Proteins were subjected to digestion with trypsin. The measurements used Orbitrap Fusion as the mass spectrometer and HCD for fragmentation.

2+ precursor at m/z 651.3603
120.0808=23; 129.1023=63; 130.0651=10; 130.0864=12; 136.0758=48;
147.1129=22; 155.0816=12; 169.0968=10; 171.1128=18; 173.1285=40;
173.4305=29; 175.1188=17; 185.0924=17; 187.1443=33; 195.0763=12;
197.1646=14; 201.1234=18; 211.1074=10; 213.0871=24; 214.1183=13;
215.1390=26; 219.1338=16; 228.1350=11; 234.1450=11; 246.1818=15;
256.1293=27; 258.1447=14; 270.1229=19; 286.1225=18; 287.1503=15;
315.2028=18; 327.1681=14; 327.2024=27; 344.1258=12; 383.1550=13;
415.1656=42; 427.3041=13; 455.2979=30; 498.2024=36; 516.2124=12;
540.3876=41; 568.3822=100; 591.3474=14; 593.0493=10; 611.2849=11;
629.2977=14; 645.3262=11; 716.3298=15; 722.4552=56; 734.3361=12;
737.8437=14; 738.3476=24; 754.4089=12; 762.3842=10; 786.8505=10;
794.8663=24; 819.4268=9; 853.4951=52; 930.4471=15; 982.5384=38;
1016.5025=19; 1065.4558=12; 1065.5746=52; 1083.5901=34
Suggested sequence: KIAAALPGMETLS (99%)
Modified residues: none; Monoisotopic mass: 1300.7061 Da; Bonds covered: 6 of 12; Protein: Uncharacterized protein (BVRB_5g105780, A0A0J8CI10); Protein's organism: Beta vulgaris; Measured neutral mass: 1300.706 Da; Peptide ends: one end was not made by the enzyme; Order not fixed by the main ion series: K1-A5, P7-G8, L12-S13
Interpreted peaks: 201.1234 [y2-18], 214.1183 [int(AAA)], 219.1338 [y2], 286.1225 [int(PGM)], 327.2024 [int(IAAA)], 415.1656 [int(PGME)], 427.3041 [a5], 455.2979 [b5], 516.2124 [int(PGMET)], 540.3876 [a6], 568.3822 [b6], 629.2977 [int(PGMETL)], 716.3298 [y7-18], 722.4552 [b8], 734.3361 [y7], 853.4951 [b9], 982.5384 [b10], 1065.5746 [b11-18], 1083.5901 [b11]